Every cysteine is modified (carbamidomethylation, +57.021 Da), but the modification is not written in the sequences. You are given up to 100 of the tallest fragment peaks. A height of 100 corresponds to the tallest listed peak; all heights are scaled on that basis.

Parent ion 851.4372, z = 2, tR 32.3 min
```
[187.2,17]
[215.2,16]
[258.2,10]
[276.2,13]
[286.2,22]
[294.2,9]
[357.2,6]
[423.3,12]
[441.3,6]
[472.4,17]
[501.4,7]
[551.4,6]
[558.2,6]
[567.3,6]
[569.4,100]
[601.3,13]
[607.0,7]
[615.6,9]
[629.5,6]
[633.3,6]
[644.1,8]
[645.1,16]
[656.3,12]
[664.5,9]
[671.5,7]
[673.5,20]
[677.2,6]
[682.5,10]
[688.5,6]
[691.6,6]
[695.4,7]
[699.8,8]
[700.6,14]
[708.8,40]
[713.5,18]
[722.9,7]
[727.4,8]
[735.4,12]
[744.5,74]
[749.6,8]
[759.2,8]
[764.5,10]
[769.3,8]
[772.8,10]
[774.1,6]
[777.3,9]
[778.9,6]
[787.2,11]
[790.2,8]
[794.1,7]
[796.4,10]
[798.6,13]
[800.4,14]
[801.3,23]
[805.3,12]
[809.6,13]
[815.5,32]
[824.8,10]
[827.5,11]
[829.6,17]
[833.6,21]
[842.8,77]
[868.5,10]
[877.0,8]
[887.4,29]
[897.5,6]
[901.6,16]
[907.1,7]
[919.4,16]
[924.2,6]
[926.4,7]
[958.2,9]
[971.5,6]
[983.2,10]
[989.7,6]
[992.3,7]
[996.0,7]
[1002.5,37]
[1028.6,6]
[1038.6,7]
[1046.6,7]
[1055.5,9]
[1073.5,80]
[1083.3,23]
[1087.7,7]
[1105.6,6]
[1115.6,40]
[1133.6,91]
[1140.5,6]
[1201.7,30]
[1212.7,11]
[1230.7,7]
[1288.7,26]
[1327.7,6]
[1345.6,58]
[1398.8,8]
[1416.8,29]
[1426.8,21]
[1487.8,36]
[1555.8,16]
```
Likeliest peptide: TLAAGSKADSSGSPPVEK
How sure: 99%
Alternatives: none close
Modifications: none; Elemental formula: C71H120N20O28; Share of listed intensity explained: 68%; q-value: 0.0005; Protein match: NADH dehydrogenase [ubiquinone] 1 alpha subcomplex subunit 7 (NDUFA7, A0A6J0SJM1); Residues: 75-92; Measured neutral mass: 1700.860 Da
Fragment annotation: {"187.2": "a2", "215.2": "b2", "258.2": "a3 or y2-H2O", "276.2": "y2", "286.2": "b3", "472.4": "y4", "501.4": "b6", "551.4": "y5-H2O", "567.3": "b13 2+", "569.4": "y5", "601.3": "y12 2+ or a7", "629.5": "b7", "645.1": "y13 2+", "656.3": "y6", "664.5": "b15 2+ or y14-H2O 2+", "673.5": "y14 2+", "682.5": "b8-H2O", "695.4": "y7-H2O", "700.6": "b8", "708.8": "y15 2+", "713.5": "y7", "744.5": "y16 2+", "800.4": "y8", "815.5": "b9", "842.8": "precursor-H2O 2+", "887.4": "y9", "971.5": "b11-H2O", "1002.5": "y10", "1028.6": "b12-H2O", "1046.6": "b12", "1055.5": "y11-H2O", "1073.5": "y11", "1105.6": "a13", "1115.6": "b13-H2O", "1133.6": "b13", "1201.7": "y12", "1212.7": "b14-H2O", "1230.7": "b14", "1288.7": "y13", "1345.6": "y14", "1416.8": "y15", "1426.8": "b16", "1487.8": "y16", "1555.8": "b17"}

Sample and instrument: Derived from Pogona vitticeps. The proteins underwent trypsin digestion. Run on Orbitrap Fusion Lumos. MS2 resolution: low (0.5 m/z tolerance).